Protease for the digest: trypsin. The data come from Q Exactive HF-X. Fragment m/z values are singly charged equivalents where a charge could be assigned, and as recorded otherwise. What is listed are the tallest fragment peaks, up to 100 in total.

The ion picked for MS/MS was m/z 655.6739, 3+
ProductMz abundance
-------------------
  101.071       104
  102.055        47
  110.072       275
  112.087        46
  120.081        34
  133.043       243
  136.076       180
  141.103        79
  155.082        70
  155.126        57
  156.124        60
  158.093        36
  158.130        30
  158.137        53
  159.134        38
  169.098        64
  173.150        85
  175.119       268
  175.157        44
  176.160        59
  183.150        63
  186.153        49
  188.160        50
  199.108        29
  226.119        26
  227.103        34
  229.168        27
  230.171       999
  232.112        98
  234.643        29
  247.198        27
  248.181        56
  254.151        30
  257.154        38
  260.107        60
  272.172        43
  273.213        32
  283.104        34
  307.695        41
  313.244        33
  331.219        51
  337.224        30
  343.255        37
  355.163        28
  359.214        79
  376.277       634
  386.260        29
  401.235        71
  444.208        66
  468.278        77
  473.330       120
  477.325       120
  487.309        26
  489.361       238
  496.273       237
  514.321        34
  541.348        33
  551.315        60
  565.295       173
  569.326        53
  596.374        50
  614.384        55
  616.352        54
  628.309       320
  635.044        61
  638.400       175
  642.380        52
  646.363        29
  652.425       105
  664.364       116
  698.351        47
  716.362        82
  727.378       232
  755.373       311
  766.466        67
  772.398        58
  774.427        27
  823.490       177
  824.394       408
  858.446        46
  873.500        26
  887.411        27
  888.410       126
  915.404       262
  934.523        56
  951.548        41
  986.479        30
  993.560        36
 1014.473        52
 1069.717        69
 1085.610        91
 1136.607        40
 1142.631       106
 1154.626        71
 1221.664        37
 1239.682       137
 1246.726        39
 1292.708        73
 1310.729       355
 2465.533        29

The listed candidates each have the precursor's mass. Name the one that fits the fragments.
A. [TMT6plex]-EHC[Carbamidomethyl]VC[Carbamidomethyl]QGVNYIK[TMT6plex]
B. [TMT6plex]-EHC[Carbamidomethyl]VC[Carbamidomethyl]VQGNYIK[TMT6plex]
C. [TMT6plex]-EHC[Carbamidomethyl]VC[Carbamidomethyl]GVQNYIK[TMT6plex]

Candidate B.

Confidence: 0.99
Ion assignments:
* 376.277 = y1
* 489.361 = y2
* 652.425 = y3
* 766.466 = y4
* 823.490 = y5
* 951.548 = y6
* 359.214 = b1
* 496.273 = b2
* 755.373 = b4
* 915.404 = b5
* 1014.473 = b6
* 934.523 = y6-NH3
* 331.219 = a1
* 468.278 = a2
* 628.309 = a3
* 727.378 = a4
* 887.411 = a5
* 986.479 = a6
* 101.071 = imm(Q)
* 102.055 = imm(E)
* 110.072 = imm(H)
* 133.043 = imm(C(cam))
* 136.076 = imm(Y)
* 230.171 = whole tag